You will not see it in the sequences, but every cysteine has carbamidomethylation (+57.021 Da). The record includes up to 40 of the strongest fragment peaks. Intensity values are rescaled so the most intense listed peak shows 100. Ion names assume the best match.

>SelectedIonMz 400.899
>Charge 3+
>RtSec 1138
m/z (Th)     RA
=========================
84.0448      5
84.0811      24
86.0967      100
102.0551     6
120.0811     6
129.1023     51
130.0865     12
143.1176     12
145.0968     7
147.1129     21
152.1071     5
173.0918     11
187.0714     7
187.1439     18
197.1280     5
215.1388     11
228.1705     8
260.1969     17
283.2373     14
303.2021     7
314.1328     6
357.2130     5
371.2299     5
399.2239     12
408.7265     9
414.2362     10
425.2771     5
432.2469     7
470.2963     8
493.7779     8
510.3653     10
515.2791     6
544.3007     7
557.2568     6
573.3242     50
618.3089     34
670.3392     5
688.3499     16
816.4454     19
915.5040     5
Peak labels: 147.1129 y1, 303.2021 y3, 152.1071 y3++, 432.2469 y4, 618.3089 y6, 228.1705 b2, 357.2130 b3, 470.2963 b4, 129.1023 y1-H2O, 130.0865 y1-NH3, 414.2362 y4-H2O, 371.2299 internal KEI, 84.0448 immonium E-H2O, 84.0811 immonium K-NH3, 86.0967 immonium L/I, 102.0551 immonium E
Best match: VKEILGEEGVK
Confidence: 99%
Modifications: none; Formula: C53H93N13O18; Monoisotopic mass: 1199.6762 Da; Share of listed intensity explained: 53%; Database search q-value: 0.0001; Organism: Sordaria macrospora; Residues whose order the peaks leave open: V1-K2, G6-E7, G9-V10

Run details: Sample origin: Sordaria macrospora. Sample conditions: strain: R19027 (wild type); genotype: wild type; genome: PRJNA391581; material: mycelium; time: 7 days; medium: BMM liquid medium; method: trypsin digestion, pH 8. Digestion: trypsin.